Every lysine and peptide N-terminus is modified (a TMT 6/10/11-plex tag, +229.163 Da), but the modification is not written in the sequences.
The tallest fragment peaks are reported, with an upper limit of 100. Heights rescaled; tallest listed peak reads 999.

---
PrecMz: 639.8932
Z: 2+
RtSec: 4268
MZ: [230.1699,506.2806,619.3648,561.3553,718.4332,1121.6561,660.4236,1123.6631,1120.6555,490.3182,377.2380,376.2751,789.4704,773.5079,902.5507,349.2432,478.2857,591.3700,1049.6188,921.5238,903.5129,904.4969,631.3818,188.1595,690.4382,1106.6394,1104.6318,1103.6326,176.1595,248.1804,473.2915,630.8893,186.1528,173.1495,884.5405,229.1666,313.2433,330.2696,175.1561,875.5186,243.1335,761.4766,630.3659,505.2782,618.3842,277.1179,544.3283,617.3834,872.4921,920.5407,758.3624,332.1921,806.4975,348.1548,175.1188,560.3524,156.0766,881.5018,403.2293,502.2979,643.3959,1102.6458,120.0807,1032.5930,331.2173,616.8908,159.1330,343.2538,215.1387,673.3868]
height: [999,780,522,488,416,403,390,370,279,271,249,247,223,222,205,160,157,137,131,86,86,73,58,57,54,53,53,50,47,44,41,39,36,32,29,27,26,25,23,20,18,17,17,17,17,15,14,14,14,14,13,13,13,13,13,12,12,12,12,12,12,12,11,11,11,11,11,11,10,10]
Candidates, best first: {"FEIVANK": "very strong"}
Calculated mass: 1277.7749 Da
Error: -2.4 ppm
Share of listed intensity explained: 73%
Bonds covered: 6 of 6
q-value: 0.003
Protein: RH49330p (Sccpdh2, Q9VG81)
Protein positions: 425-431
Peak identities: 120.0807 = imm(F); 215.1387 = EI-CO internal; 230.1699 = tag ion; 243.1335 = EI internal; 349.2432 = a1; 376.2751 = y1; 377.2380 = b1; 473.2915 = y2-NH3; 478.2857 = a2; 490.3182 = y2; 506.2806 = b2; 544.3283 = y3-NH3; 561.3553 = y3; 591.3700 = a3; 619.3648 = b3; 630.8893 = precursor-H2O++; 631.3818 = precursor-NH3++; 643.3959 = y4-NH3; 660.4236 = y4; 690.4382 = a4; 718.4332 = b4; 761.4766 = a5; 773.5079 = y5; 789.4704 = b5; 875.5186 = a6; 884.5405 = y6-H2O; 902.5507 = y6; 903.5129 = b6

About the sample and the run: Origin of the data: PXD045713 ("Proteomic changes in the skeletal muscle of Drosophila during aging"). The analysed material came from Drosophila melanogaster. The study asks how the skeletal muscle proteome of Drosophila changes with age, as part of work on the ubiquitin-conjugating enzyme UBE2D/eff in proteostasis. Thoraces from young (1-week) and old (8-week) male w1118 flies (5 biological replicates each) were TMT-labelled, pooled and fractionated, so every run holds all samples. The sample: run type: fraction series; strain: w1118; material: thorax (skeletal muscle), male; mixed conditions: age 1 week and 8 weeks; fraction: 2. Digestion of the proteins employed trypsin. Measured on Orbitrap Fusion (HCD).